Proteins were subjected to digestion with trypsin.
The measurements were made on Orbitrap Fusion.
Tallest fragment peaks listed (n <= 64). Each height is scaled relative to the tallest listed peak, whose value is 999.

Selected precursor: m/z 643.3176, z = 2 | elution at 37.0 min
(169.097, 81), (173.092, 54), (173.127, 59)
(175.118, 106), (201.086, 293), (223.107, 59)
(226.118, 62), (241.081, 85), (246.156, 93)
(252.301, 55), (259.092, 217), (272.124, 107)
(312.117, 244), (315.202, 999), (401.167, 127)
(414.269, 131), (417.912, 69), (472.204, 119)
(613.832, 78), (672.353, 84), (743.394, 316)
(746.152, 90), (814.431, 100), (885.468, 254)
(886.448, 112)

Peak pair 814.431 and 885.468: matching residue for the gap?
The step is 71.037; alanine (A) has residue mass 71.037 and matches it.

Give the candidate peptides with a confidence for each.
AAEEAAAEEVPAK
Reliability: high

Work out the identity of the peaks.
y3 (315.20), y4 (414.27), y6 (672.35), y7 (743.39), y8 (814.43), y9 (885.47), b3 (272.12), b4 (401.17), b5 (472.20), int(PA) (169.10), int(AE-CO) (173.09), int(AE) (201.09), int(EE-H2O) (241.08), int(EE) (259.09)

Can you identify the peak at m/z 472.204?
It is b5 at m/z 472.204: the first 5 residues (AAEEA), charge 1+.

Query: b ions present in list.
b3, b4 and b5.

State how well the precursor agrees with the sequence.
Theory gives m/z 643.3172; the error is then +0.7 ppm.

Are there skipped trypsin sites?
No.